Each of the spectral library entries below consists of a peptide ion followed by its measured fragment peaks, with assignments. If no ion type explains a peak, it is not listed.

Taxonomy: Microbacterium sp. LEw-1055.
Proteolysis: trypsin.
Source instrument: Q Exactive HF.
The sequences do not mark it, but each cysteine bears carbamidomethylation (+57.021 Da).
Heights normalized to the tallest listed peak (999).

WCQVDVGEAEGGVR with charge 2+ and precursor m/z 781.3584
(159.092 999) imm W,
(175.119 369) y1,
(289.096 98) int CQ,
(347.123 225) b2,
(475.178 98) b3,
(588.308 300) y6,
(774.372 456) y8,
(873.438 467) y9,
(988.461 180) y10,
(1087.531 135) y11,
(1215.583 113) y12
Confidence: 99%

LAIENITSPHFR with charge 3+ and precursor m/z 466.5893
(102.055 64) imm E,
(110.071 136) imm H,
(120.081 352) imm F,
(157.133 999) a2,
(158.093 60) y1-NH3,
(175.119 284) y1,
(185.128 445) b2,
(187.145 74) int IT-CO,
(197.128 56) int IT-H2O,
(215.139 217) int IT,
(226.081 62) int EN-H2O,
(235.120 50) int PH,
(243.133 116) int IE,
(244.092 192) int EN,
(322.186 51) y2,
(357.175 63) int IEN,
(539.268 44) y4-NH3,
(556.300 158) y4,
(643.329 127) y5,
(744.379 298) y6,
(971.510 56) y8
Confidence: 99%

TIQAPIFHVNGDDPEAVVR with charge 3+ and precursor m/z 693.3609
(169.097 22) int AP,
(172.108 83) int QA-CO,
(175.119 132) y1,
(183.149 101) int PI-CO,
(187.144 999) a2,
(200.103 78) int QA,
(209.140 41) int HV-CO,
(211.144 40) int PI,
(215.139 86) b2,
(237.134 39) int HV,
(242.150 27) int IQ,
(257.137 22) int FH-CO,
(285.135 88) int FH,
(343.199 44) b3,
(358.215 21) int PIF,
(393.215 30) y7(2+),
(444.292 102) y4,
(495.274 26) b9-H2O(2+),
(670.388 418) y6,
(785.417 72) y7,
(1071.506 155) y10,
(1170.570 95) y11,
(1307.633 43) y12
Confidence: 99%